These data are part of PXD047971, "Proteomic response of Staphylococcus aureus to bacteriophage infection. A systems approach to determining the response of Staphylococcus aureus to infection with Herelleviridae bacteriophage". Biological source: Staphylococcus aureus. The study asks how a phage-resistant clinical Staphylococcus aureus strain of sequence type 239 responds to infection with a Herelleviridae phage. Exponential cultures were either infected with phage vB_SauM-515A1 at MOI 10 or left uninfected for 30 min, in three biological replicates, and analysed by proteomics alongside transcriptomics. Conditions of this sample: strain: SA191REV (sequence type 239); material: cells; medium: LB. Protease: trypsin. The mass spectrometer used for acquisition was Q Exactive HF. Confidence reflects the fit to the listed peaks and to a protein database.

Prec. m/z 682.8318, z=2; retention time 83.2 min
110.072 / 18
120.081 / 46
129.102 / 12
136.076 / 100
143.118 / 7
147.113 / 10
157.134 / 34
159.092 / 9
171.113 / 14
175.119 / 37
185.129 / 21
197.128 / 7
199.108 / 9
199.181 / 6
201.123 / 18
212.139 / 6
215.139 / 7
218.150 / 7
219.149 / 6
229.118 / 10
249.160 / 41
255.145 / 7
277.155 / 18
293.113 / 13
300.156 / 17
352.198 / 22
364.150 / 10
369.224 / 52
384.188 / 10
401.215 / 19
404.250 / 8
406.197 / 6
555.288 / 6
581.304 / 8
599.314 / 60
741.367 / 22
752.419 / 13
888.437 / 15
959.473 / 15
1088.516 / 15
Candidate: IYEAFGWEPPR (firm)
Modifications: none
Elemental formula: C66H89N15O17
Calculated mass: 1363.6561 Da
Mass error: -5.2 ppm
Bond coverage: 6 of 10
Cleavage: one end was not made by the enzyme
Marked peaks:
175.119,y1
369.224,y3
741.367,y6
888.437,y7
959.473,y8
1088.516,y9
277.155,b2
406.197,b3
255.145,y2-NH3
352.198,y3-NH3
249.160,a2
293.113,YE internal
364.150,YEA internal
120.081,Imm-F
136.076,Imm-Y
159.092,Imm-W